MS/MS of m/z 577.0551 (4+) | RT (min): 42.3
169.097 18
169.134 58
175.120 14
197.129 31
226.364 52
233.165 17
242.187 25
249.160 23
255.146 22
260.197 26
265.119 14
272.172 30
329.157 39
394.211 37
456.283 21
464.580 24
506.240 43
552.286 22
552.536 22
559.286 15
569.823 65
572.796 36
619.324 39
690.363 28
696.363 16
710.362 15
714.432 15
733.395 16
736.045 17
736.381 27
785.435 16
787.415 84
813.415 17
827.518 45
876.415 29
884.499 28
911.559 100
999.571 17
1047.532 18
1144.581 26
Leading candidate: VPVNWSHVNKPPYPALGGNMK (highly likely, 90%)
Mods: none; Theoretical neutral mass: 2304.1837 Da; Mass error: +3.3 ppm; Explained intensity: 40%; Cleavages seen: 8 of 20; Protein match: Plastin-1 (PLS1, Q14651); Organism: Homo sapiens; Precursor neutral mass: 2304.191 Da; Residues the ladder does not order: V3-K10, P12-Y13, G17-K21
Peak identities: a2 (169.134), b2 (197.129), y8++ (394.211), y5 (506.240), y20++++ (552.286), y20++++ iso1 (552.536), y11++ (572.796), y6 (619.324), y7 (690.363), y20+++ (736.045), y20+++ iso1 (736.381), y8 (787.415), y10 (1047.532), y11 (1144.581)

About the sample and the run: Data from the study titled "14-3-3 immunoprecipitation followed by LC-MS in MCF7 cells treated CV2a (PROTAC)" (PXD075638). The sample was taken from Homo sapiens. Conditions of this sample: strain: MCF7; material: cells; extract: pan-14-3-3 immunoprecipitation. Enzyme used for proteolysis: trypsin. The mass spectrometer used was Orbitrap Exploris 480, with HCD as the fragmentation method.